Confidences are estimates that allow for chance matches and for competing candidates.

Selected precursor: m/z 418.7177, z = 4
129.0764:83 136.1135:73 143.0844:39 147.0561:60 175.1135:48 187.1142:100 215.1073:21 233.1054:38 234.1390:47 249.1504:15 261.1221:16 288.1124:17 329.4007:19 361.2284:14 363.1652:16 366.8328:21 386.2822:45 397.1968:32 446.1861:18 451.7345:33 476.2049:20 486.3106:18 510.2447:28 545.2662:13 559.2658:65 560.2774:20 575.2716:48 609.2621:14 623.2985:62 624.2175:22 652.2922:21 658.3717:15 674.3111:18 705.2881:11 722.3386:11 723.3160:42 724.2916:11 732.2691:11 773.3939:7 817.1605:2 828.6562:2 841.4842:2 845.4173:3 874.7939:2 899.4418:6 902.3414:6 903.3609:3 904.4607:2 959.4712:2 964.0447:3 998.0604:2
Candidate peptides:
1) GLSAHAHVELPYYSK (confidence 0.90)
Modified residues: none
Precursor error: +0.0 ppm
Bond coverage: 6 of 14
Assigned peaks: 234.14: y_2+ | 397.20: y_3+ | 451.73: b_9++ | 559.27: y_9-H2O++ | 560.28: y_4+ | 674.31: b_7+ | 773.39: b_8+ | 899.44: y_7+

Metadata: Sample organism: Xenopus laevis. Experimental condition: material: egg extract; extract: biotinylated H3.3 N-terminal tail peptide pull-down, streptavidin beads. Proteins were digested with trypsin. Mass spectrometer Orbitrap Fusion, fragmentation HCD.